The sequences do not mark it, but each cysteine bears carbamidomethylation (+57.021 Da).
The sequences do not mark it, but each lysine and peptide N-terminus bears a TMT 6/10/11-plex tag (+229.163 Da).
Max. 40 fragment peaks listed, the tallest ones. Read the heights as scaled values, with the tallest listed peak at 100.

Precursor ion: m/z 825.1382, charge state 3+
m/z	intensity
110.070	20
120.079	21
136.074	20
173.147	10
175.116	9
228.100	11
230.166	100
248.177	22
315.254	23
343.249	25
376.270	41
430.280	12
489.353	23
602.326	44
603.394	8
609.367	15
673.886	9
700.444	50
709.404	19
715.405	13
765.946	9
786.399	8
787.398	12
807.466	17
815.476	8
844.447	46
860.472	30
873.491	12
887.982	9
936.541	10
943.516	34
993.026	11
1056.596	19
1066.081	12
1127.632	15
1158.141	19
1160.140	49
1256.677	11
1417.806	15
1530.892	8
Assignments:
* 230.17 = tag ion
* 315.25 = a1
* 343.25 = b1
* 376.27 = y1
* 430.28 = b2
* 489.35 = y2
* 602.33 = b4
* 603.39 = y3
* 609.37 = y6 2+
* 673.89 = y7 2+
* 700.44 = y4
* 709.40 = y8 2+
* 715.41 = b5
* 765.95 = y9 2+
* 807.47 = b11 2+
* 815.48 = y10 2+
* 844.45 = b6
* 860.47 = y5
* 936.54 = y12 2+
* 943.52 = b7
* 993.03 = b14 2+
* 1056.60 = b8
* 1066.08 = y15 2+
* 1127.63 = b9
* 1256.68 = b10
* 1417.81 = y8
* 1530.89 = y9
Hits:
  ISGDLEVLAEKCPNLK [very high]
Chemical formula: C101[13C]12H192N23[15N]3O32S | Theoretical neutral mass: 2472.4230 Da | Precursor error: -12.2 ppm | Cleavages seen: 14 of 15 | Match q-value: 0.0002 | Observed mass: 2472.393 Da | Stretches of unproven order: G3-D4

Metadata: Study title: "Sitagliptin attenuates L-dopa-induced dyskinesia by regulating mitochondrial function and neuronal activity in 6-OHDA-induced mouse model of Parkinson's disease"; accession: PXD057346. Material from Mus musculus was analysed. Recorded for this sample: run type: fraction series; material: striatum; mixed conditions: vehicle + L-dopa and sitagliptin + L-dopa; fraction: fraction 09. The proteins were cleaved with trypsin. Measured on Orbitrap Exploris 240 (HCD).